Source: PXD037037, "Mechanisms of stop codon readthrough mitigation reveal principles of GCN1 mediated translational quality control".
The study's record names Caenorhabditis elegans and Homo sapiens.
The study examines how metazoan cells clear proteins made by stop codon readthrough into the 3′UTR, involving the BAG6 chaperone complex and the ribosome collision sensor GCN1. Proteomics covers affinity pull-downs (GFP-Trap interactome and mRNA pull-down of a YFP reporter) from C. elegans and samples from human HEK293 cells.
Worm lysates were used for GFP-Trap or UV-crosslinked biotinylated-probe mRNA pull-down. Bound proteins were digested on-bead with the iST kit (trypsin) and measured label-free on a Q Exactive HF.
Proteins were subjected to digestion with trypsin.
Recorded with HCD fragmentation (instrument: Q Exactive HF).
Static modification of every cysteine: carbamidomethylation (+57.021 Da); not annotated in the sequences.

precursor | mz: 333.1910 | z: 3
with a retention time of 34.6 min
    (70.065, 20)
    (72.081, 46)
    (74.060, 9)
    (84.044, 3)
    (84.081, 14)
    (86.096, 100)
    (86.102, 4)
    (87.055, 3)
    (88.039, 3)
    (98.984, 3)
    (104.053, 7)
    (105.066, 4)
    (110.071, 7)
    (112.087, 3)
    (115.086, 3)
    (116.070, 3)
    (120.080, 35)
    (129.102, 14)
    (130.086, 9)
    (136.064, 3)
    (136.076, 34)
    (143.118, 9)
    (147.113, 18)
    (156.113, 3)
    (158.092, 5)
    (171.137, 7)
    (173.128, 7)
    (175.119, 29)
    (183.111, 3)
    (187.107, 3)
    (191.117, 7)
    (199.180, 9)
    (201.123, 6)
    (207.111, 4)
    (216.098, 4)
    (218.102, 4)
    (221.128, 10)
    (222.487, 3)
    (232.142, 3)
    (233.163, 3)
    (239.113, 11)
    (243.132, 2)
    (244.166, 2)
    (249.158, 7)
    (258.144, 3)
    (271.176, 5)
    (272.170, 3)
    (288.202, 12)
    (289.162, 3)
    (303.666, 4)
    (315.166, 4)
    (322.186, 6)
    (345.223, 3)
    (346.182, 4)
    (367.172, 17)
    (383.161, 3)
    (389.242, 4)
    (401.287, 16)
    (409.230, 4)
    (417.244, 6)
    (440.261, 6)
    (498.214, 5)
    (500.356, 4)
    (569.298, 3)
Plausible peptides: {"THQMVLLR": "99%"}
Mods: none
Theoretical neutral mass: 996.5539 Da
Precursor mass error: -2.7 ppm
Share of listed intensity explained: 47%
Cleavages seen: 6 of 7
Protein: Nuclear pore complex protein Nup107 (NUP107, P57740)
Stretches of unproven order: T1-H2
What each peak is:
72.081: Imm-V
74.060: a(1)
84.044: Imm-Q-NH3
86.096: Imm-L/I
104.053: Imm-M
110.071: Imm-H
112.087: Imm-R-NH3
158.092: y(1)-NH3
175.119: y(1)
239.113: b(2)
271.176: y(2)-NH3
288.202: y(2)
367.172: b(3)
401.287: y(3)
498.214: b(4)
500.356: y(4)